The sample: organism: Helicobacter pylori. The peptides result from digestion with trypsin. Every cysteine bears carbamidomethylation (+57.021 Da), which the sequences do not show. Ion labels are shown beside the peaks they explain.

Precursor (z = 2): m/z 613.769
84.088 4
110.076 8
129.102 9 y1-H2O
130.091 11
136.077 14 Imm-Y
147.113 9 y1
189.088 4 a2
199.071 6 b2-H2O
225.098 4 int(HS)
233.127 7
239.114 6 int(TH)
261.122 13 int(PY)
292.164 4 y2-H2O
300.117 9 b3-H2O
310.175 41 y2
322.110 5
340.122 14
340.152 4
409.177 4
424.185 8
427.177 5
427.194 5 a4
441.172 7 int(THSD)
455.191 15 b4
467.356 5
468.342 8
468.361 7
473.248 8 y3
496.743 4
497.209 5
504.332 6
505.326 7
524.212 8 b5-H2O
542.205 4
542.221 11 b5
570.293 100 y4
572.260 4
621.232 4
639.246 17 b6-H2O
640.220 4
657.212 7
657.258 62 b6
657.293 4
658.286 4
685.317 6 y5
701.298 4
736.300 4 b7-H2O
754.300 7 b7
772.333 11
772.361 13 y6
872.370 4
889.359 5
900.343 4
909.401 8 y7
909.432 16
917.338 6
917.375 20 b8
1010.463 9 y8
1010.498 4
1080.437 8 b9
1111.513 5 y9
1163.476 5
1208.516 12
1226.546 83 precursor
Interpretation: DTTHSDPYYK
Match confidence: 99%
Formula: C54H75N13O20; Monoisotopic mass: 1225.5251 Da; Explained intensity: 71%; Bonds covered: 9 of 9; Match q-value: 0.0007; Order not fixed by the main ion series: none